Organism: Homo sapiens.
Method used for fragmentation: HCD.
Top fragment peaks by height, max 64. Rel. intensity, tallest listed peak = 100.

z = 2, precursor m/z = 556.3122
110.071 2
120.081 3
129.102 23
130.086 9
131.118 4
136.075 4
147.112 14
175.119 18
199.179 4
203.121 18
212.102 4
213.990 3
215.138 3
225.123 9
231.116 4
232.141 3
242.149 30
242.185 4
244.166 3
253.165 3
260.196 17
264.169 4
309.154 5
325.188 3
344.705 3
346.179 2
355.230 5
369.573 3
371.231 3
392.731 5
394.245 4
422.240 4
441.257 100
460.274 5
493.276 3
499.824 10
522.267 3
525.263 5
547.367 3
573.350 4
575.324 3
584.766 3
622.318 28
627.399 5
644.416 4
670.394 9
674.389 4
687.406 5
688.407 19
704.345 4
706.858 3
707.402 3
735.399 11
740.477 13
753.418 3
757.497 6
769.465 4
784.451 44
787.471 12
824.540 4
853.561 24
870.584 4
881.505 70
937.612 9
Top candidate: MVPPNIAELK
Conf.: high, 99%
Molecular formula: C50H86N12O14S
Calculated mass: 1110.6107 Da
Order taken from the database: M1-V2, N5-I6, A7-E8
Matched peaks: y1 147.112, y2 260.196, y4 460.274, y6 687.406, y7 784.451, y7 2+ 392.731, y8 881.505, y8 2+ 441.257, b2 231.116, y1-H2O 129.102, y1-NH3 130.086, y2-H2O 242.185, y3-H2O 371.231, a2 203.121, int PN 212.102, int PPN 309.154, int PNI 325.188, int PPNI 422.240, int PPNIA 493.276, int PNIAE 525.263, int PPNIAE 622.318